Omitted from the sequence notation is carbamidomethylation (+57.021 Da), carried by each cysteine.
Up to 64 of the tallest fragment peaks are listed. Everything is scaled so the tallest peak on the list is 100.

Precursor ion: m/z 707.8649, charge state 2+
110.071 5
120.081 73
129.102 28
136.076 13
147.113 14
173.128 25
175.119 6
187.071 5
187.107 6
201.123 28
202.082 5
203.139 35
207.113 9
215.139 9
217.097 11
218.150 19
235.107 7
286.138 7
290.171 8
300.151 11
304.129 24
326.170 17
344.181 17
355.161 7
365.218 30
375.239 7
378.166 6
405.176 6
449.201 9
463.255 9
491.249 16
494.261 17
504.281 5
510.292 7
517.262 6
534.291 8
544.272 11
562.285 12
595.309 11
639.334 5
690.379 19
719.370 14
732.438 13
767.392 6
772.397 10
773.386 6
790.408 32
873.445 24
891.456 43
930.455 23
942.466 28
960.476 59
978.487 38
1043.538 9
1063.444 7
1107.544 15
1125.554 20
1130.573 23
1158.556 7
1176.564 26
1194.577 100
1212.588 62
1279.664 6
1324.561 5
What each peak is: y(2)+ +LA at 203.139, y(3)+ +S at 290.171, b(3)+ +KFV at 375.239, b(4)+ +E at 504.281, b(6)+ +NT at 719.370, b(7)+ +A at 790.408, b(8)+ +T at 891.456, b(9)+ +S at 978.487, b(10)+ +F at 1125.554, b(11)+ +S at 1212.588, b(7)-H2O+ at 772.397, b(7)-NH3+ at 773.386, b(8)-H2O+ at 873.445, b(9)-H2O+ at 960.476, b(10)-H2O+ at 1107.544, b(11)-H2O+ at 1194.577, int SL-CO at 173.128, int SL at 201.123, int SF-CO at 207.113, int SF-H2O at 217.097, int SF at 235.107, immonium F at 120.081
Putative IDs:
* KFVENTATSFSLA - near certain
Modifications: none | Elemental formula: C64H99N15O21 | Monoisotopic mass: 1413.7140 Da | Mass error: +0.9 ppm | Matched intensity: 55% | Bonds covered: 8 of 12 | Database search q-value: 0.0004 | Measured neutral mass: 1413.715 Da | Residues the ladder does not order: K1-V3, N5-T6, L12-A13

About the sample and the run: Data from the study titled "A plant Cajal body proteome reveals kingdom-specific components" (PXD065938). The specimen is from Nicotiana benthamiana. Experimental condition: material: leaf nuclear fractions and isolated Cajal bodies; extract: fluorescence-activated sorted nuclei and particles, crosslink reversed; method: label-free, Orbitrap Exploris 480, top20 HCD; pooled peak list. Digestion was done with trypsin. Note that fragments of known charge are reported as if singly charged.